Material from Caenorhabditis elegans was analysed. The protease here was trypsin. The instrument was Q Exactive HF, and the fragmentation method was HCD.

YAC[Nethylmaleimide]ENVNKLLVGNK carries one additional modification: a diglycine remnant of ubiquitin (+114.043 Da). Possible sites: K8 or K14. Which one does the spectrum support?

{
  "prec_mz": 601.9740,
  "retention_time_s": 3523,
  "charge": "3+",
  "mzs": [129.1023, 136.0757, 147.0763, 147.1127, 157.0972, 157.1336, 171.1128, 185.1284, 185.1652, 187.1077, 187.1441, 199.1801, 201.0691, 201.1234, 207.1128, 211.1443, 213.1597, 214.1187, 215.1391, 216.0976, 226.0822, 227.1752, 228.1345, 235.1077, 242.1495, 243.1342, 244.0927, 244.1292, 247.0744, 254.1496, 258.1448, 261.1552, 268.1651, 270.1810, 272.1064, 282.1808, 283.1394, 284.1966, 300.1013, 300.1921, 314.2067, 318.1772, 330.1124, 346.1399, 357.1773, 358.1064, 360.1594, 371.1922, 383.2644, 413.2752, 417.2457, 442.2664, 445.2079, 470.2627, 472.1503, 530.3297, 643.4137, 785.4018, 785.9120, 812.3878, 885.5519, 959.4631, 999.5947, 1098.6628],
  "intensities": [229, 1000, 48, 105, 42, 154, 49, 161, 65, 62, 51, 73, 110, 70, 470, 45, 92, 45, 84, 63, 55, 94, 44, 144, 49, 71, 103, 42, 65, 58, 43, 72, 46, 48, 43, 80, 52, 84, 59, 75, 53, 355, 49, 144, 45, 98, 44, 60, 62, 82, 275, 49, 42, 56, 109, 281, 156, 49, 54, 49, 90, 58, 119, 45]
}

Fits K8, not K14: y3 at 318.1772, y4 at 417.2457 and y5 at 530.3297. The site turns out to be K8: YAC[Nethylmaleimide]ENVNK[GG]LLVGNK.

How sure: firm, 99%
Explained peaks: 129.1023 -> y1-H2O; 136.0757 -> imm. Y; 147.1127 -> y1; 157.0972 -> internal VG; 185.1652 -> internal LV-CO; 199.1801 -> internal LL-CO; 207.1128 -> a2; 213.1597 -> internal LV; 214.1187 -> internal NV; 216.0976 -> internal EN-CO; 226.0822 -> internal EN-H2O; 227.1752 -> internal LL; 235.1077 -> b2; 244.0927 -> internal EN; 244.1292 -> y2-NH3; 261.1552 -> y2; 270.1810 -> internal LVG; 272.1064 -> internal AC[Nethylmaleimide]-CO; 300.1013 -> internal AC[Nethylmaleimide]; 318.1772 -> y3; 330.1124 -> internal C[Nethylmaleimide]E-CO; 358.1064 -> internal C[Nethylmaleimide]E; 383.2644 -> internal LLVG; 417.2457 -> y4; 472.1503 -> internal C[Nethylmaleimide]EN; 530.3297 -> y5; 643.4137 -> y6; 785.4018 -> y12++; 885.5519 -> y7; 999.5947 -> y8; 1098.6628 -> y9